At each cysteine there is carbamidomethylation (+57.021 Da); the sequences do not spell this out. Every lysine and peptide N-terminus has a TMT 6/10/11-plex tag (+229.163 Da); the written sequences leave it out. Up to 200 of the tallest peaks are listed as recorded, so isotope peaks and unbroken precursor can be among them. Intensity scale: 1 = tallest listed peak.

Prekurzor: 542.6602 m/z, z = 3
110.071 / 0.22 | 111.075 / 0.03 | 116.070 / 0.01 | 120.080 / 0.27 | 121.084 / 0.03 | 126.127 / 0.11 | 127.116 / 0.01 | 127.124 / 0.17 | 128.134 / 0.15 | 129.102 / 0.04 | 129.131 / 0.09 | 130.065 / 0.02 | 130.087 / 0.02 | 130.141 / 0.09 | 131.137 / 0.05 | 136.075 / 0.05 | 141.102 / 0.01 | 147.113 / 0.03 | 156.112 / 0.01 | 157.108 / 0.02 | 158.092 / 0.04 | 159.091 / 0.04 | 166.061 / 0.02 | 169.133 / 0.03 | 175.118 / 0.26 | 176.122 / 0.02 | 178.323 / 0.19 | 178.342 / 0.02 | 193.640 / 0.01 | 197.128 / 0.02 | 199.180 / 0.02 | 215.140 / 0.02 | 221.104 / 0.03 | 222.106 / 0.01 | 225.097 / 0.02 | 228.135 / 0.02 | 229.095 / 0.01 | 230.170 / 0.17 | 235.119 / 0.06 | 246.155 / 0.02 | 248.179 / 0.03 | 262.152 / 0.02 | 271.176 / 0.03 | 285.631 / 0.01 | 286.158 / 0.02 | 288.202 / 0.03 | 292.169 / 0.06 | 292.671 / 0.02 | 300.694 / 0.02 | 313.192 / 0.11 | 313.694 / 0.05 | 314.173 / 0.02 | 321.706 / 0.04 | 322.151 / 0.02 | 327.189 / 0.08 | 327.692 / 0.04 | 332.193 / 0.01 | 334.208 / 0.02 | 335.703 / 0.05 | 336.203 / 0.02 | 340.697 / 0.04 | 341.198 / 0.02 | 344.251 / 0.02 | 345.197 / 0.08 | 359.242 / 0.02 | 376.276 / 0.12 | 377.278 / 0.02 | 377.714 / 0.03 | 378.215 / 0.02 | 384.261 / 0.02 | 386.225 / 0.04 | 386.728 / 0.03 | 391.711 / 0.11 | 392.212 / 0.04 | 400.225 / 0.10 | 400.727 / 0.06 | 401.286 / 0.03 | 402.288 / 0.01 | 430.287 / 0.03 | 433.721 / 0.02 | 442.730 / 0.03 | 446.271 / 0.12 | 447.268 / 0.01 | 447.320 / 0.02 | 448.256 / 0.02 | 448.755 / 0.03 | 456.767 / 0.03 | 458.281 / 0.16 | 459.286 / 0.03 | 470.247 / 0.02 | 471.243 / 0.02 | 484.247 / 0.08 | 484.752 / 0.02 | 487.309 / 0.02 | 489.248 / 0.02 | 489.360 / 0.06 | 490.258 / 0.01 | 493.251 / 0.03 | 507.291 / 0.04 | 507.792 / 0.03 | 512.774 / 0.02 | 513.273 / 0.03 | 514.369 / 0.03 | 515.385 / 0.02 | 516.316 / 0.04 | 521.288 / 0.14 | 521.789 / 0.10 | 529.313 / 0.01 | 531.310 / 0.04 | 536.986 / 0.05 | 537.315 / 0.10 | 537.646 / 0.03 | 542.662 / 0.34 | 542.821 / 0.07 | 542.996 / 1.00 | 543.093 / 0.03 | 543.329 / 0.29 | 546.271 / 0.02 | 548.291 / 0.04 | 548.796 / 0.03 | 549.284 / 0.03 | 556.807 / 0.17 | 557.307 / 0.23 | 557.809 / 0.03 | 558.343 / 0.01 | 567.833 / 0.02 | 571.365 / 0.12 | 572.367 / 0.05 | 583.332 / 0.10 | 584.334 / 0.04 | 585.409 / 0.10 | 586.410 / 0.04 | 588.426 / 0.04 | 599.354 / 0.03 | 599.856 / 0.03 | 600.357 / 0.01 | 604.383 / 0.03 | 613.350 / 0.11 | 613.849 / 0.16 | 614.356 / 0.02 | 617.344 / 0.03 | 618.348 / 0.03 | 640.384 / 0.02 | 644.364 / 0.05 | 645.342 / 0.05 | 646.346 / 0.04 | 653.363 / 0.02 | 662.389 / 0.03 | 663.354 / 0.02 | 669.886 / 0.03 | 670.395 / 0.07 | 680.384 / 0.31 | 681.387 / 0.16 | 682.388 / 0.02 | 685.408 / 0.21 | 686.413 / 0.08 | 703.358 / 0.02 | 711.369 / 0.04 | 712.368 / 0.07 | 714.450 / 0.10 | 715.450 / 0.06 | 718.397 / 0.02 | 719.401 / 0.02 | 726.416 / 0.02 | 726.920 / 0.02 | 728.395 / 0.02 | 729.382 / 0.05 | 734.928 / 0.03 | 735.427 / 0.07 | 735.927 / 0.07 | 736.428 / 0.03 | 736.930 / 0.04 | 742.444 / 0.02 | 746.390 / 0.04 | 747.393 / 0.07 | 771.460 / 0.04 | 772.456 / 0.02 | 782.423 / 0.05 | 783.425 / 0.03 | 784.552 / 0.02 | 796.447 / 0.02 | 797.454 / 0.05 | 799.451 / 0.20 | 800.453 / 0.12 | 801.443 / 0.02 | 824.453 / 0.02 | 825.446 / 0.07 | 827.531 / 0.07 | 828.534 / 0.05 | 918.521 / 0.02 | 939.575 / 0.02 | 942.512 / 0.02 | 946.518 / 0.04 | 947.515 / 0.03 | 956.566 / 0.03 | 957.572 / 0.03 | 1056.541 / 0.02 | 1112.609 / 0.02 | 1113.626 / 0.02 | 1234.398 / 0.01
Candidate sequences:
  RFHELEAIILR (secure, 99%)
Theoretical neutral mass: 1624.9616 Da; Error: -1.7 ppm; Matched intensity: 44%; Bonds covered: 9 of 10; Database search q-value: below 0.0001; Neutral mass: 1624.959 Da; Residues the ladder does not order: F2-H3
Annotation:
542.662	p+++
120.080	immonium F
175.118	y1+
557.307	b7++ isotope
110.071	immonium H
799.451	b4+
127.124	reporter
556.807	b7++
230.170	cleaved tag
613.849	b8++ isotope
128.134	reporter
521.288	b6++
800.453	b4+ isotope
613.350	b8++
391.711	b4-NH3++
126.127	reporter
400.225	b4++
521.789	b6++ isotope
714.450	y6+
585.409	y5+
537.315	p-NH3+++ isotope
129.131	reporter
130.141	reporter
327.189	b3-NH3++
827.531	y7+
670.395	b3+
400.727	b4++ isotope
715.450	y6+ isotope
536.986	p-NH3+++
782.423	b4-NH3+
335.703	b3++
131.137	reporter
828.534	y7+ isotope
516.316	b2-NH3+
392.212	b4-NH3++ isotope
586.410	y5+ isotope
158.092	y1-NH3+
327.692	b3-NH3++ isotope
548.291	b7-NH3++
514.369	y4+
271.176	y2-NH3+
288.202	y2+
537.646	p-NH3+++ 2nd isotope
401.286	y3+
557.809	b7++ 2nd isotope
669.886	b9++
456.767	b5++
121.084	immonium F isotope
111.075	immonium H isotope
956.566	y8+
448.755	b5-NH3++ isotope
783.425	b4-NH3+ isotope
548.796	b7-NH3++ isotope
513.273	b6-NH3++ isotope
512.774	b6-NH3++
448.256	b5-NH3++
653.363	b3-NH3+
614.356	b8++ 2nd isotope
336.203	b3++ isotope
314.173	internal-LEA
176.122	y1+ isotope
157.108	y1-H2O+
384.261	y3-NH3+
1112.609	b7+
402.288	y3+ isotope
193.640	b1++

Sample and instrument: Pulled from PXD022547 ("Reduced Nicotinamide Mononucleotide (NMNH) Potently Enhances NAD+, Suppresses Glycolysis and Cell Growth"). The biological material was derived from Homo sapiens. Recorded for this sample: material: cultured cells. Protease: trypsin. Peptides were fragmented with HCD and the spectra were recorded on Orbitrap Fusion Lumos.